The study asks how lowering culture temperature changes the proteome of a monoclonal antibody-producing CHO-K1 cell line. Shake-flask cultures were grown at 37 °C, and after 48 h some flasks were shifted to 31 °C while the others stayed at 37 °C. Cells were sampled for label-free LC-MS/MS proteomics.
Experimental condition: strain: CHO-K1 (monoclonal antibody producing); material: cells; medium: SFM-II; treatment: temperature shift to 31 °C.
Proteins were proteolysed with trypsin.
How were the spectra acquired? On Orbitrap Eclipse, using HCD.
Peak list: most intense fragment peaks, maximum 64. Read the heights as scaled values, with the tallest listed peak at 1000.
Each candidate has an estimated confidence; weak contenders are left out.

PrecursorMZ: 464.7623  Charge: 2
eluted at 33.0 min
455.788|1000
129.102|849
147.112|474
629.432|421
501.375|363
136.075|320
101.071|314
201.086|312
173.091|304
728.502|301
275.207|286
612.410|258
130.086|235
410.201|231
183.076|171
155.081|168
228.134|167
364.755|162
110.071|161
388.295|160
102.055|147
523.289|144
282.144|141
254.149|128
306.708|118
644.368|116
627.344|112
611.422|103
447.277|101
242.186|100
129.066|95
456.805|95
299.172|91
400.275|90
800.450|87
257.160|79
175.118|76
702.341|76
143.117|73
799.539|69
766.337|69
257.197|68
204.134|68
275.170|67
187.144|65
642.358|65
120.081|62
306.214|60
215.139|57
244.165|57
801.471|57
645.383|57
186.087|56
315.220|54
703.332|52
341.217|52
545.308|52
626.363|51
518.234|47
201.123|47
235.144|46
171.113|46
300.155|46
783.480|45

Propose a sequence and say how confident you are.
GAGVQQLAGK (0.99)

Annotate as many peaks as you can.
{"y1 +K": 147.112, "y2 +G": 204.134, "y3 +A": 275.170, "y6 +QQL": 644.368, "y8 +GV": 800.450, "b2 +GA": 129.066, "b3 +G": 186.087, "y1-H2O": 129.102, "y1-NH3": 130.086, "y3-H2O": 257.160, "y6-NH3": 627.344, "a2": 101.071}
Likely interfering peptide: EAVQLLKK [z=2] - b2 201.086, y2 275.207, b3 300.155, y4 501.375, y5 629.432, y6 728.502, y7 799.539